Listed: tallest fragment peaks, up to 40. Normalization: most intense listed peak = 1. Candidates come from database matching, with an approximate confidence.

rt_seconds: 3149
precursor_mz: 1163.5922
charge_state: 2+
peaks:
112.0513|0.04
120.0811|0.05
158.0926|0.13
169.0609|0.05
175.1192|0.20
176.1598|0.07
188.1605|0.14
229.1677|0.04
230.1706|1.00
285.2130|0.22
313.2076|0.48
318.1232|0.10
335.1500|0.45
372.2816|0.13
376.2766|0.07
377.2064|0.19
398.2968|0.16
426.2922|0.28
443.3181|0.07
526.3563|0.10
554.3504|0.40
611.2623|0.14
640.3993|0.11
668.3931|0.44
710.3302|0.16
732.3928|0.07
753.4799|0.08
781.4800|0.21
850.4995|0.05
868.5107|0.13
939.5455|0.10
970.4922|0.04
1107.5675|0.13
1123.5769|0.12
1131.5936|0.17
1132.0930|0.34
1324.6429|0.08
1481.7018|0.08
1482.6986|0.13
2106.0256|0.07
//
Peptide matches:
  (+229.16)-M(+15.99)LQNLSASEGQLVVFEC(+57.02)R 90%
Molecular formula: C96[13C]4H165N26[15N]O32S2 | Calculated mass: 2325.1660 Da | Mass error: +1.7 ppm | Backbone bonds with an ion: 8 of 17 | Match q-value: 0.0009 | Protein: Myopalladin (Mypn, Q5DTJ9) | Residues: 437-454 | Organism: Mus musculus | Measured neutral mass: 2325.170 Da
Interpreted peaks: 175.1192 = y1 +R, 335.1500 = y2 +C(+57.02), 611.2623 = y4 +FE, 710.3302 = y5 +V, 1107.5675 = y9, 1481.7018 = y13, 377.2064 = b1 +(+229.16)-M(+15.99), 732.3928 = b4 +LQN, 158.0926 = y1-17, 318.1232 = y2-17, 426.2922 = b2-64, 554.3504 = b3-64, 668.3931 = b4-64, 781.4800 = b5-64, 868.5107 = b6-64, 939.5455 = b7-64, 1131.5936 = precursor-64^2, 120.0811 = immonium F, 230.1706 = intact tag, 1132.0930 = precursor-64^2 isotope, 1482.6986 = y13 isotope

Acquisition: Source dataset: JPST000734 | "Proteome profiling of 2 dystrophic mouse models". Organism(s): Mus musculus. Digestion of the proteins employed trypsin. Spectra were acquired by HCD fragmentation; the instrument was Q Exactive.